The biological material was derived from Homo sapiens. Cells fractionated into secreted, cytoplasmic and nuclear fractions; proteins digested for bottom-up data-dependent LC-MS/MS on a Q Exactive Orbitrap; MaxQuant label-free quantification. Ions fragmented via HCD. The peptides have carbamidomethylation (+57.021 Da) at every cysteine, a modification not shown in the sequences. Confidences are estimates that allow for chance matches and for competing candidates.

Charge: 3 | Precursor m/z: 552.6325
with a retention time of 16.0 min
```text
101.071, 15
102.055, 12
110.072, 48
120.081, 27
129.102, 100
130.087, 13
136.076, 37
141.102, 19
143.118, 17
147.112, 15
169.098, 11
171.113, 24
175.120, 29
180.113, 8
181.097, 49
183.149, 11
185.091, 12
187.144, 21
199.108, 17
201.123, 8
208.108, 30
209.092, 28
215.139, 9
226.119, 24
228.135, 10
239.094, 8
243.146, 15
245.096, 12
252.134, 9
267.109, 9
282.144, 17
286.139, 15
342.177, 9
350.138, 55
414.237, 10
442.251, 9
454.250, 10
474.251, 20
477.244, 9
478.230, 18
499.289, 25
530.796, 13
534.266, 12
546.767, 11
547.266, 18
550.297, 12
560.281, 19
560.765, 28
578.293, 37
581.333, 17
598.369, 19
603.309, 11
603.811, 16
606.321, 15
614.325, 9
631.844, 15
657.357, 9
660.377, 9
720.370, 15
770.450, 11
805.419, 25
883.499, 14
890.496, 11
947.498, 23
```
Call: QPAPTTIGGLNKKPM[+15.9949]S [0.99]
Mods: oxidation on M15; Backbone bonds with an ion: 8 of 15; Protein: Microtubule-associated protein 4 (MAP4, P27816); Residues: 727-742; Organism: Homo sapiens; Precursor neutral mass: 1654.876 Da
Explained peaks:
y3	350.138
y4	478.230
y5	606.321
y6	720.370
y9	947.498
y9²⁺	474.251
y10²⁺	530.796
y12²⁺	631.844
b2	226.119
y3-CH4SO	286.139
y4-CH4SO	414.237
y9-CH4SO	883.499
y9-CH4SO²⁺	442.251
b2-H2O	208.108
b2-NH3	209.092
b5-H2O	477.244
b6-H2O	578.293
b9-H2O	805.419
a1	101.071
int(IGG)	228.135
int(GGLN)	342.177
int(PAPTTI)	581.333